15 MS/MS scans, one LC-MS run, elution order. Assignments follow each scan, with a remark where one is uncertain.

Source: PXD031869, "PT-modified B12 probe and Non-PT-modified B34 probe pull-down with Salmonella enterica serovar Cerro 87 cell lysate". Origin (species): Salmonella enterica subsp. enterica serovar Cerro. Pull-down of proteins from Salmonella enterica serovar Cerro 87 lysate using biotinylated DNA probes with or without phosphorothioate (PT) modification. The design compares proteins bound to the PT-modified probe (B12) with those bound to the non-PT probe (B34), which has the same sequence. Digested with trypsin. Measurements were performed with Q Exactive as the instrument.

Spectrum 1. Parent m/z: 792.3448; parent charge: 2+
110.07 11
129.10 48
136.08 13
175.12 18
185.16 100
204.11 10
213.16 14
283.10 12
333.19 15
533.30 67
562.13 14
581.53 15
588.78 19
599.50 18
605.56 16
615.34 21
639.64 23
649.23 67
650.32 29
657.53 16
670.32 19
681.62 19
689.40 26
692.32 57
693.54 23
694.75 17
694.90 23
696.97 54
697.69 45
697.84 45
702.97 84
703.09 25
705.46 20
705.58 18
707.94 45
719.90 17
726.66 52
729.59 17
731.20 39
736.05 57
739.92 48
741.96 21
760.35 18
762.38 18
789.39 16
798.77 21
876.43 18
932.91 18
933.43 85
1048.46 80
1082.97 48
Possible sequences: unidentified
Neutral mass: 1582.675 Da

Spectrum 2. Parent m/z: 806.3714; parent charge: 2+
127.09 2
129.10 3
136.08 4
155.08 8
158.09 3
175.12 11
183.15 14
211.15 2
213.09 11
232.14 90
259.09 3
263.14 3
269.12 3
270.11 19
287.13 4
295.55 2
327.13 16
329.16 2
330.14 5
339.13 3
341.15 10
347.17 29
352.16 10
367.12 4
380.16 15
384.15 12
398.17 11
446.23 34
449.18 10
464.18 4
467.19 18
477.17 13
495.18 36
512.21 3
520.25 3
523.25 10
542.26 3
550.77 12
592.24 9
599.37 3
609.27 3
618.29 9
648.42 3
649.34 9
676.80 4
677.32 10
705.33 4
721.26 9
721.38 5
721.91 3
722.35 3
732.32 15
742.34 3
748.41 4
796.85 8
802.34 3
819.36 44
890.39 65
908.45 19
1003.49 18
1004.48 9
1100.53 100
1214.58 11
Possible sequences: not identified
Neutral mass: 1610.728 Da

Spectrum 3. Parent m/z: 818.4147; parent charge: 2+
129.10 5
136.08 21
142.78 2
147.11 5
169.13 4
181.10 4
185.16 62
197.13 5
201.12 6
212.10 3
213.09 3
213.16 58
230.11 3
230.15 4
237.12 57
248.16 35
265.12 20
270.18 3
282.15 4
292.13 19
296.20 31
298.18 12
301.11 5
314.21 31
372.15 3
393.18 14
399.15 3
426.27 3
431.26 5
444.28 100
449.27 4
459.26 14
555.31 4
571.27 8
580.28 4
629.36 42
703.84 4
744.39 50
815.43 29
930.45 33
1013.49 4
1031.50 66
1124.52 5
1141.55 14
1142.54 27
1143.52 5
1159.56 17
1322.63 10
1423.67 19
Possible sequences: no reliable match
Neutral mass: 1634.815 Da

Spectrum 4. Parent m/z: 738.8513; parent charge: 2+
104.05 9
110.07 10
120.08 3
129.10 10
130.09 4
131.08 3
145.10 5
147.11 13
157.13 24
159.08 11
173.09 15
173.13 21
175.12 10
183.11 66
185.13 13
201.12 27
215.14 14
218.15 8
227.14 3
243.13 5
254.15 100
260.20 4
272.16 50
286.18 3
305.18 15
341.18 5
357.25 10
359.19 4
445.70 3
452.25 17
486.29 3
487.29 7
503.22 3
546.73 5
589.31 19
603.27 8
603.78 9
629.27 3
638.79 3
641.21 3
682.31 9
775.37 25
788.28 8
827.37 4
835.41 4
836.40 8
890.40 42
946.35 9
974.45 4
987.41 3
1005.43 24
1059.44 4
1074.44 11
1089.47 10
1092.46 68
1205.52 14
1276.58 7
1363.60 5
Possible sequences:
1. ISAGVEYTHEENK - 60%
Neutral mass: 1475.688 Da
Peaks accounted for:
- 110.07: Imm-H
- 129.10: y1-H2O
- 130.09: y1-NH3
- 131.08: internal-SA-CO
- 147.11: y1
- 159.08: internal-SA
- 173.13: a2
- 183.11: b2-H2O
- 201.12: b2
- 254.15: b3-H2O
- 272.16: b3
- 603.27: y10^2
- 603.78: y10^2 iso1
- 638.79: y11^2
- 682.31: y12^2
- 1276.58: y11

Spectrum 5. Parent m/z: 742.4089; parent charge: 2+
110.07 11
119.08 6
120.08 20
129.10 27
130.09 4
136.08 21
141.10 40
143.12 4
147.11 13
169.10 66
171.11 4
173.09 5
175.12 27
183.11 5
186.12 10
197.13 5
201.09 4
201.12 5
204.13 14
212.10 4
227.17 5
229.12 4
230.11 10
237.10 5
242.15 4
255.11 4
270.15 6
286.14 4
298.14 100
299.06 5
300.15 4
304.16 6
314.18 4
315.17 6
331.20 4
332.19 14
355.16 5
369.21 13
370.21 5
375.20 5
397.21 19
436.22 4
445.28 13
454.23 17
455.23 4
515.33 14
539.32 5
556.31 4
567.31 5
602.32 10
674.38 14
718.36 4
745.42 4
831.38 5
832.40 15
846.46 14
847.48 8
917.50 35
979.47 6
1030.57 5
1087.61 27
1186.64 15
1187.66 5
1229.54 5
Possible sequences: no confident match
Neutral mass: 1482.803 Da

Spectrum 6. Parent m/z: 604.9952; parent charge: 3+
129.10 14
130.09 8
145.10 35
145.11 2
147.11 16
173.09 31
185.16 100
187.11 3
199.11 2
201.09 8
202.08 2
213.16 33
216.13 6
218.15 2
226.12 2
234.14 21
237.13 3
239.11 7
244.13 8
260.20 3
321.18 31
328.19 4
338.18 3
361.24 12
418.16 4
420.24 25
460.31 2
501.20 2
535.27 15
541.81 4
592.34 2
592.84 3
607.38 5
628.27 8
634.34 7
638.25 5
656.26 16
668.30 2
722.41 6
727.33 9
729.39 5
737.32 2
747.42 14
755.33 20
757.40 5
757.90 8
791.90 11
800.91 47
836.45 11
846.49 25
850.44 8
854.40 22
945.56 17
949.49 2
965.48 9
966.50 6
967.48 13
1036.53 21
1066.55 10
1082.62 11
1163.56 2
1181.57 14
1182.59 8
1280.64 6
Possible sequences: none found
Neutral mass: 1811.964 Da

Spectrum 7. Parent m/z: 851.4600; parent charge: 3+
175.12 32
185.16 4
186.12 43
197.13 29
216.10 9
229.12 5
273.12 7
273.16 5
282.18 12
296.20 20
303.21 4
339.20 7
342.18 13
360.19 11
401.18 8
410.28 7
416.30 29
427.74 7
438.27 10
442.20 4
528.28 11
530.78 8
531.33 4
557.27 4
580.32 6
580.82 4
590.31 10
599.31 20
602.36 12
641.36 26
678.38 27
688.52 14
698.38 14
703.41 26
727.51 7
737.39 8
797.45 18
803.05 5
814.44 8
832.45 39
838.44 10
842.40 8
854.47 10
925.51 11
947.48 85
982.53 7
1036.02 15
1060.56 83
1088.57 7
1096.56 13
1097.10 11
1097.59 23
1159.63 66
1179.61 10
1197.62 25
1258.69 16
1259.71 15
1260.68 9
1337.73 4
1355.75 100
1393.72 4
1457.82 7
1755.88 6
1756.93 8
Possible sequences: unidentified
Neutral mass: 2551.358 Da

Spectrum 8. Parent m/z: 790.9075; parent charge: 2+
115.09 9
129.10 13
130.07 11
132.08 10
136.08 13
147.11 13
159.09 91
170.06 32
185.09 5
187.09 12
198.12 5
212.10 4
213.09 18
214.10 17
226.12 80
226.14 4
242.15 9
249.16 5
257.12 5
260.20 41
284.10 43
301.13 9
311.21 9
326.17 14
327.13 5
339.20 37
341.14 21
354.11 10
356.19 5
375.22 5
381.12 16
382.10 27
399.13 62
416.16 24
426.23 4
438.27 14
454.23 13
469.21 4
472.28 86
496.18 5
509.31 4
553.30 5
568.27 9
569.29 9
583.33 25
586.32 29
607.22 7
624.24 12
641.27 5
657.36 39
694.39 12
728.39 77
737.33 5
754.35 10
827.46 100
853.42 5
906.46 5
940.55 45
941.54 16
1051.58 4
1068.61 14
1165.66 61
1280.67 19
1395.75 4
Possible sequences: no peptide assigned
Neutral mass: 1579.800 Da

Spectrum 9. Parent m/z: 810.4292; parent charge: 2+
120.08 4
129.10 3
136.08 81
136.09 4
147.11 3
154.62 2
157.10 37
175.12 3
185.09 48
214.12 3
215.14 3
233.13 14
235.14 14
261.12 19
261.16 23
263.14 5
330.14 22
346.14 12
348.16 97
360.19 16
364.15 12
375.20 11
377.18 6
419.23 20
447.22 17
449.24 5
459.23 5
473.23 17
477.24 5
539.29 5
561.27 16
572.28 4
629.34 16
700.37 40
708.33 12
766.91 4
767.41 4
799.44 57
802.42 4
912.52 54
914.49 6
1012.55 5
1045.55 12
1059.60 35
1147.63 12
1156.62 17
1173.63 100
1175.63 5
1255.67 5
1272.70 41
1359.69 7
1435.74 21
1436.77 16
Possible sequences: unidentified
Neutral mass: 1618.844 Da

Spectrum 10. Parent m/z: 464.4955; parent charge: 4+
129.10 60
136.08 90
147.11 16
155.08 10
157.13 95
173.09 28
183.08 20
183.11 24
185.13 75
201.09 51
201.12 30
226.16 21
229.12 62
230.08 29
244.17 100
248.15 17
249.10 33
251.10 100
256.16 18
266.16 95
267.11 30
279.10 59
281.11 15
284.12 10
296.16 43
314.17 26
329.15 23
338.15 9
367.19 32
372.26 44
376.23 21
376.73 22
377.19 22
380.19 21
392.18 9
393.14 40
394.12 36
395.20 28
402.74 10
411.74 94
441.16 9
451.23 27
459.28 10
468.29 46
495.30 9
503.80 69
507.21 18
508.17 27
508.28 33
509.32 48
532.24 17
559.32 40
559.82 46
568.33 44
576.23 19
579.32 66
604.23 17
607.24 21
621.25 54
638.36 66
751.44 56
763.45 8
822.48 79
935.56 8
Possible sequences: no peptide assigned
Neutral mass: 1853.953 Da

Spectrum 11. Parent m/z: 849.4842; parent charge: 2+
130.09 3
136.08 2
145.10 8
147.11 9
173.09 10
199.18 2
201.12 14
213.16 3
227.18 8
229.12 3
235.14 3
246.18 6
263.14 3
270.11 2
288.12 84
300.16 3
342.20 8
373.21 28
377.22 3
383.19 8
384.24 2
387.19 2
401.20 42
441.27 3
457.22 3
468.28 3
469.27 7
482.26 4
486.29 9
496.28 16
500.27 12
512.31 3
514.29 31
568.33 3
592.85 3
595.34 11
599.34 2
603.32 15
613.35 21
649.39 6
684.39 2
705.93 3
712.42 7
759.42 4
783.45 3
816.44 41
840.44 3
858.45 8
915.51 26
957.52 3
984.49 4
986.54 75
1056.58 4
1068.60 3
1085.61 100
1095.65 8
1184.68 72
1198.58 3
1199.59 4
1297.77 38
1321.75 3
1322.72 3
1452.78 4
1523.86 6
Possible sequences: unassigned
Neutral mass: 1696.954 Da

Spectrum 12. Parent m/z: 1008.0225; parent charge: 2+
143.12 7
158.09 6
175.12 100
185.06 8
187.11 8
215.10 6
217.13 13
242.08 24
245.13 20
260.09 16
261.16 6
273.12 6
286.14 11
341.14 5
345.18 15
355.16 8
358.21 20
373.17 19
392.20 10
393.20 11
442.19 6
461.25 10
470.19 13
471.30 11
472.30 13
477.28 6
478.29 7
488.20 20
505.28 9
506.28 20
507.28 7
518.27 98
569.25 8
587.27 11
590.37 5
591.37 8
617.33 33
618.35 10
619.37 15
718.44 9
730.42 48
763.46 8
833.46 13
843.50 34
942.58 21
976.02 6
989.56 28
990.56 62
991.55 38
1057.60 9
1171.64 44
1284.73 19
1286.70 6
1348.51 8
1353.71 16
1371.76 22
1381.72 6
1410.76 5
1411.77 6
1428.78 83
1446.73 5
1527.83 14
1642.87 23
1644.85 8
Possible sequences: no reliable match
Neutral mass: 2014.030 Da

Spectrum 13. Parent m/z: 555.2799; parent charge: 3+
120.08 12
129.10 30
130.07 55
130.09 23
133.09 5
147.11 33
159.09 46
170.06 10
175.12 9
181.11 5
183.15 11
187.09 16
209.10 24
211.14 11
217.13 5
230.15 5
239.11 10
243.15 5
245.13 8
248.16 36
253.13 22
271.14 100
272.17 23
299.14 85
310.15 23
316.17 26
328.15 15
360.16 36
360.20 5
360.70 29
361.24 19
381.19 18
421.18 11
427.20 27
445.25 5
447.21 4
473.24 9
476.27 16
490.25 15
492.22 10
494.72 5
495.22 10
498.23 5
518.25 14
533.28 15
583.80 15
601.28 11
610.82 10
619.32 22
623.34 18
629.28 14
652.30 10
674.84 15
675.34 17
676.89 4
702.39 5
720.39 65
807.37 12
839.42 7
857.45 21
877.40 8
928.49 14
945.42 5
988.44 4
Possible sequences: unidentified
Neutral mass: 1662.818 Da

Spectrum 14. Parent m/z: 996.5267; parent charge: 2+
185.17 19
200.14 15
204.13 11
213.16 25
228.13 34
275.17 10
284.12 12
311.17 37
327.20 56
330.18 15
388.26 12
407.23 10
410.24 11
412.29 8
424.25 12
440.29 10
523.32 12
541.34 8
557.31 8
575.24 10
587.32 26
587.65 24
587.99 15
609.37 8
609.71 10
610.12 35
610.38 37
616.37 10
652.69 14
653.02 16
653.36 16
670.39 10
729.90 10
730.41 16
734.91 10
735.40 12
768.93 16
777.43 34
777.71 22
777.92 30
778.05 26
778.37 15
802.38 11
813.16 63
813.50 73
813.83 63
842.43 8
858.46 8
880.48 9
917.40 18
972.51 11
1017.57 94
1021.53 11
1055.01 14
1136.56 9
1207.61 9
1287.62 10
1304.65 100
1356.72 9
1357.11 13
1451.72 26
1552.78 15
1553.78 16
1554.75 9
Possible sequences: no peptide assigned
Neutral mass: 1991.039 Da

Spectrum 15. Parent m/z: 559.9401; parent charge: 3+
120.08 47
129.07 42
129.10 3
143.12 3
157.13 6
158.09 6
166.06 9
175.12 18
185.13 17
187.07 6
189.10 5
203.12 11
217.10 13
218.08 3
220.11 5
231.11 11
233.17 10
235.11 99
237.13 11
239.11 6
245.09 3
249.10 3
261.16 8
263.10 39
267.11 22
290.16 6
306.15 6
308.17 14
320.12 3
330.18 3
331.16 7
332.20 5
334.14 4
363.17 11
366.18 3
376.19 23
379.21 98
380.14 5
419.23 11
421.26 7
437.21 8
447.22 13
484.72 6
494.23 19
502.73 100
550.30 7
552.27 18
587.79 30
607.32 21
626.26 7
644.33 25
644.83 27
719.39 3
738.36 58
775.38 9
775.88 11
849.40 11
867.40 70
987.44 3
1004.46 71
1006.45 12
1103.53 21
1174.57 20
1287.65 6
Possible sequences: unassigned
Neutral mass: 1676.798 Da